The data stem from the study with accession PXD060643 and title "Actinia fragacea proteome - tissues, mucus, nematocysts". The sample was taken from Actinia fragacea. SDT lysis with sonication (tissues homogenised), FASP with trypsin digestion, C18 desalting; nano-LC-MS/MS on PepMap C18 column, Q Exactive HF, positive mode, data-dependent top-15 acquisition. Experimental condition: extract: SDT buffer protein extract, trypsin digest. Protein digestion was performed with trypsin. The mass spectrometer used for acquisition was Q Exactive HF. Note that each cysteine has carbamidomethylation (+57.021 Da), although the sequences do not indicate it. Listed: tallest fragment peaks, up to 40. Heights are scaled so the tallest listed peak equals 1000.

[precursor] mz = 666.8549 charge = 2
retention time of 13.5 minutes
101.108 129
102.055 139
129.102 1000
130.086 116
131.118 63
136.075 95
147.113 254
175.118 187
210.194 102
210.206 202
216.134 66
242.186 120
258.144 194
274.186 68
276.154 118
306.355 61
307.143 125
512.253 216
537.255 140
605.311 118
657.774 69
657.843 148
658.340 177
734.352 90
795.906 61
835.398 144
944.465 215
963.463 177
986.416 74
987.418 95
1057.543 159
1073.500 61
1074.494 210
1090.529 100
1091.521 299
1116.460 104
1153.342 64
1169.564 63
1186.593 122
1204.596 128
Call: KLQQTESELEK (very strong, 99%)
Chemical formula: C56H97N15O22; Calculated monoisotopic mass: 1331.6933 Da; Explained intensity: 71%; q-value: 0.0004; From protein: Tropomyosin-2-like (LOC116295717, A0A6P8I3W1)
Ion assignments: 101.108 = a1; 102.055 = imm(E); 129.102 = y1-H2O; 130.086 = y1-NH3; 147.113 = y1; 242.186 = b2; 258.144 = y2-H2O; 276.154 = y2; 537.255 = y9-H2O++; 605.311 = y5; 657.843 = prec-H2O++; 658.340 = prec-NH3++; 734.352 = y6; 835.398 = y7; 944.465 = b8; 963.463 = y8; 1057.543 = b9; 1073.500 = y9-H2O; 1074.494 = y9-NH3; 1091.521 = y9; 1169.564 = b10-NH3; 1186.593 = b10; 1204.596 = y10